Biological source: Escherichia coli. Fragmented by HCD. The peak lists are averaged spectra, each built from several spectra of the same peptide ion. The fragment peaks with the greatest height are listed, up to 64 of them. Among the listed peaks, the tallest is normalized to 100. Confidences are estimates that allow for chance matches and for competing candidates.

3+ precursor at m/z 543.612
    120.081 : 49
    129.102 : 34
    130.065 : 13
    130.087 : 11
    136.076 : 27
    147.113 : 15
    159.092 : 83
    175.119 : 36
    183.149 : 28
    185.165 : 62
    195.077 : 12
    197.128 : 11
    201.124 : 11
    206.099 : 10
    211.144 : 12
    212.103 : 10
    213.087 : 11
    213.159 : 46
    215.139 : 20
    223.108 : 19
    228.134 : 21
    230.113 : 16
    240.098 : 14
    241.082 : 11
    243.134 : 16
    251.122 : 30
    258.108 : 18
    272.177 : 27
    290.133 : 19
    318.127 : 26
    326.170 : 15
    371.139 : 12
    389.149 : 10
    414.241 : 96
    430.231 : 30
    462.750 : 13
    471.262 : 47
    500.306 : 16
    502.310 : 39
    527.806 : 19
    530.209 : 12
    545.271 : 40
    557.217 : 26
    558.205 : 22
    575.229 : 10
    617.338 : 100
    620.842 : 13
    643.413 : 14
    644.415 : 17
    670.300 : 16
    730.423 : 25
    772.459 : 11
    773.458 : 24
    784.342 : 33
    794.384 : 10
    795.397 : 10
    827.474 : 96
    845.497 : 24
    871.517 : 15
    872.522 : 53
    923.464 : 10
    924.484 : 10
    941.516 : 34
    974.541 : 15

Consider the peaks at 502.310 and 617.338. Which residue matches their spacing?
The step is 115.028; aspartate (D) has residue mass 115.027 and matches it.

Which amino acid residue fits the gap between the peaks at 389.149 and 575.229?
The spacing of 186.080 matches tryptophan (W), whose residue mass is 186.079.

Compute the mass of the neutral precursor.
Mass (neutral) 1627.814 Da, computed as (m/z − 1.00728) × 3.

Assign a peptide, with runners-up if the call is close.
QEMWINPLDAQKR - 99%

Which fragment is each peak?
y5 at 617.34 | y7^2 at 414.24 | y7 at 827.47 | immonium W at 159.09 | y8^2 at 471.26 | y4 at 502.31 | y1 at 175.12 | y8 at 941.52 | b6-H2O at 784.34 | int. PL-CO at 183.15 | int. MW at 318.13 | b4-H2O at 557.22 | y6 at 730.42 | b4-NH3 at 558.21 | int. IN at 228.13 | int. MW-CO at 290.13 | y9^2 at 527.81 | b2 at 258.11 | b5-H2O at 670.30 | a2 at 230.11 | int. PLD at 326.17 | b2-H2O at 240.10 | y8-NH3^2 at 462.75 | y10^2 at 620.84 | b3-H2O at 371.14 | int. PL at 211.14 | b2-NH3 at 241.08 | b3 at 389.15 | int. NP at 212.10 | y8-NH3 at 924.48 | b4 at 575.23

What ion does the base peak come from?
m/z 617.338 is y5: the last 5 residues (DAQKR), charge 1+.